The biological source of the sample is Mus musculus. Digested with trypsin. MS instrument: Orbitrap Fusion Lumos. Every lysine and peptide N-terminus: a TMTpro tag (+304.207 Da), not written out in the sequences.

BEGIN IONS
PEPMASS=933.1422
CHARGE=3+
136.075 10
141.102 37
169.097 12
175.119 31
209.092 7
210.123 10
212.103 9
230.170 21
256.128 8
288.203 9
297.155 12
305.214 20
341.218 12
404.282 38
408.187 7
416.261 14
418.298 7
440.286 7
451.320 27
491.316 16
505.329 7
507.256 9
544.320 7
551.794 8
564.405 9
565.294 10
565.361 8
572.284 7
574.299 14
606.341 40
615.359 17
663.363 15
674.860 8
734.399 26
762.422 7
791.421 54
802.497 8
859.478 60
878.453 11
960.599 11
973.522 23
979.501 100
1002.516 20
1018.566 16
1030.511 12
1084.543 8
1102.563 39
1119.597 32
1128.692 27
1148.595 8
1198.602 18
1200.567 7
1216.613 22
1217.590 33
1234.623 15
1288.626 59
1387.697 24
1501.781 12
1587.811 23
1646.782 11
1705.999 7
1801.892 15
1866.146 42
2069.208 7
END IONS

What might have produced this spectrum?
  VSNGAGSM[+15.9949]SVSLVADENPFAQGALR	very strong

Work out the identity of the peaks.
175.12 y1
288.20 y2
305.21 whole tag
404.28 b1
416.26 y4
491.32 b2
544.32 y5
572.28 int PFAQGA
615.36 y6
762.42 y7
859.48 y8
878.45 y17-H2O++
973.52 y9
1084.54 y10-H2O
1102.56 y10
1200.57 y11-NH3
1217.59 y11
1288.63 y12
1387.70 y13
1587.81 y15